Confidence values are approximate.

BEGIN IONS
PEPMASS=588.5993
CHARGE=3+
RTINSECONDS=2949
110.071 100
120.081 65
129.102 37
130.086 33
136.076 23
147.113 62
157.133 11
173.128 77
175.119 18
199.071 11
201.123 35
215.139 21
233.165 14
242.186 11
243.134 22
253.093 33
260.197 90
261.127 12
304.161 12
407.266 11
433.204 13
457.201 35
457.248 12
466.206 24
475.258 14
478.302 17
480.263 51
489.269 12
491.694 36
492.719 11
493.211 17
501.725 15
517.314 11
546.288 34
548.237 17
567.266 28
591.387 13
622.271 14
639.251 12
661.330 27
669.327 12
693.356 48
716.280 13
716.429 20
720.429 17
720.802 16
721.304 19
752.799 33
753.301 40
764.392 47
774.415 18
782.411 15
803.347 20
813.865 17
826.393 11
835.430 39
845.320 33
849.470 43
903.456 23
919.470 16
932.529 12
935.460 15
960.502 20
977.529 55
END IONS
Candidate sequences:
  HDWNYEHLFM(ox)DIK (99%)
Mods: oxidation on M10; Formula: C81H110N20O23S; Theoretical neutral mass: 1762.7773 Da; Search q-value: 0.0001; Residues whose order the peaks leave open: W3-Y5, F9-D11
What each peak is: 110.07 -> immonium H; 260.20 -> y2+; 120.08 -> immonium F; 147.11 -> y1+; 753.30 -> b11++ M+1; 129.10 -> y1-H2O+; 491.69 -> b7++; 130.09 -> y1-NH3+; 845.32 -> b6+; 253.09 -> b2+; 752.80 -> b11++; 567.27 -> precursor-CH4SO+++; 136.08 -> immonium Y; 548.24 -> b8++; 813.87 -> y12++; 919.47 -> y7+; 782.41 -> y6+; 716.28 -> b5+; 669.33 -> y5+; 242.19 -> y2-H2O+
Probable second peptide in the scan: QQDHFFQAAFLEER, charge 3, m/z 589.28; its peaks: 175.12 -> y1+; 304.16 -> y2+; 433.20 -> y3+; 546.29 -> y4+; 693.36 -> y5+; 764.39 -> y6+; 803.35 -> b6+; 835.43 -> y7+

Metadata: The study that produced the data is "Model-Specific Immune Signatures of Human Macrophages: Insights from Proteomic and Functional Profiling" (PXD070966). In terms of species, the sample is from Homo sapiens. Sample conditions: material: PBMC-derived macrophages; treatment: IFN-gamma; dose: 10 ng/mL; time: 48 h; medium: RPMI-1640 with 5% human serum and M-CSF. Protease for the digest: trypsin. Peptides were fragmented with HCD and the spectra were recorded on Orbitrap Exploris 480.